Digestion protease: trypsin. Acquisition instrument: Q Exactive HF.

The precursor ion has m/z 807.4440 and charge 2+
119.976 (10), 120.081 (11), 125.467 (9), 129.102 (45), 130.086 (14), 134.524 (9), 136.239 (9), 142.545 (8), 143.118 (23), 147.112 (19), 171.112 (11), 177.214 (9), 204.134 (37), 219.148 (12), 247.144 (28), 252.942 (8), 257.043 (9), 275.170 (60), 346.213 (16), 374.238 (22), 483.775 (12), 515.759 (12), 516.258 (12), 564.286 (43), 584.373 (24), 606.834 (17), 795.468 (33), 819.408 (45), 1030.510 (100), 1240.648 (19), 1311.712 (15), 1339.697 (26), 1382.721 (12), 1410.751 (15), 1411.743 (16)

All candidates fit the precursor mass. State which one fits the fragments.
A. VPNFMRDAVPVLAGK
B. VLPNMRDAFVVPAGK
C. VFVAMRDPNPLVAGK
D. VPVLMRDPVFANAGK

Answer: C, VFVAMRDPNPLVAGK. The b and y ion matches total 9 for A, 5 for B, 14 for C and 5 for D.

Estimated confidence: near certain
Peaks accounted for:
- 1030.510: b9
- 275.170: y3
- 129.102: y1-H2O
- 819.408: b7
- 564.286: b10²⁺
- 204.134: y2
- 795.468: y8
- 247.144: b2
- 584.373: y6
- 143.118: int VA-CO
- 374.238: y4
- 1240.648: b11
- 147.112: y1
- 346.213: b3
- 1411.743: b13 M+1
- 1410.751: b13
- 130.086: y1-NH3
- 219.148: a2
- 516.258: b9²⁺ M+1
- 515.759: b9²⁺
- 120.081: imm F
- 171.112: int VA